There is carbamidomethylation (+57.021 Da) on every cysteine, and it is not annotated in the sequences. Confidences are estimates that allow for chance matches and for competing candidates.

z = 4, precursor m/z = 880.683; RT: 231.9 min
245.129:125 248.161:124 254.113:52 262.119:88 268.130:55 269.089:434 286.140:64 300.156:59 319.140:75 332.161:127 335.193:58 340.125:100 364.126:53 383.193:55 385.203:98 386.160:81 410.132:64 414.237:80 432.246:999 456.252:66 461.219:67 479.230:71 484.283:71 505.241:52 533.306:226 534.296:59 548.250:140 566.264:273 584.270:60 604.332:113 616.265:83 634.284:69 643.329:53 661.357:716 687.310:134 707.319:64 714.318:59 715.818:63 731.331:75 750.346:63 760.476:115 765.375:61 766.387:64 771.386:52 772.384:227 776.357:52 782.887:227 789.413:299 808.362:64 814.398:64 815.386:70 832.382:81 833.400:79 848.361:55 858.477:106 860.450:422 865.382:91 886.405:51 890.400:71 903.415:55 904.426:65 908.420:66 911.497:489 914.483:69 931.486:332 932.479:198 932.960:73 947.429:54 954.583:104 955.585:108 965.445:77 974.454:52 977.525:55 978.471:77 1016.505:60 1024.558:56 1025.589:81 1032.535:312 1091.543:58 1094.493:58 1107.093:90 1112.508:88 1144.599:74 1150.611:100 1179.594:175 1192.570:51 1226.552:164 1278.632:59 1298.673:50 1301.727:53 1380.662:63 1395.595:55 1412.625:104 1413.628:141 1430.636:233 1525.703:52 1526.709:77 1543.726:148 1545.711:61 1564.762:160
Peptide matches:
#1 PFSFSPSGTGFNFGIITPTPSSNFTAAQGATPSTK, confident, 99%
Modifications: none | Chemical formula: C160H235N39O51 | Matched intensity: 58% | Backbone bonds with an ion: 22 of 34 | Source protein: Nuclear pore complex protein Nup214 (NUP214, P35658) | Residues: 1213-1247 | Protein's organism: Homo sapiens
Assignments: 245.129 [b2], 248.161 [y2], 262.119 [internal FN], 268.130 [internal TPS-H2O], 286.140 [internal TPS], 300.156 [internal TPT], 319.140 [internal GFN], 332.161 [b3], 335.193 [y3], 383.193 [internal PTPS], 414.237 [y4-H2O], 432.246 [y4], 461.219 [b4-H2O], 479.230 [b4], 548.250 [b5-H2O], 566.264 [b5], 584.270 [internal PTPSSN], 604.332 [y6], 634.284 [internal PSSNFT], 661.357 [y7], 750.346 [b7], 772.384 [y8-NH3], 782.887 [y16^2], 789.413 [y8], 860.450 [y9], 890.400 [b9-H2O], 908.420 [b9], 931.486 [y10], 947.429 [b10-H2O], 965.445 [b10], 1032.535 [y11], 1094.493 [b11-H2O], 1112.508 [b11], 1179.594 [y12], 1226.552 [b12], 1412.625 [b14-H2O], 1413.628 [b14-NH3], 1430.636 [b14], 1525.703 [b15-H2O], 1526.709 [b15-NH3], 1543.726 [b15], 1564.762 [y16]

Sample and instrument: Organism: Homo sapiens. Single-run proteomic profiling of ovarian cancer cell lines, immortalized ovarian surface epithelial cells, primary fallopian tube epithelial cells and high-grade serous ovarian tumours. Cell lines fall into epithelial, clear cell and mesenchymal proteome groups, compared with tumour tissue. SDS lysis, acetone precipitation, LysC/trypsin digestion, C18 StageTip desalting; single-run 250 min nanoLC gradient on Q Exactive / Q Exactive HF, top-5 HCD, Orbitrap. Conditions of this sample: material: cell line; strain: CAOV3. The digesting enzyme was trypsin. The peptide ions were fragmented by HCD.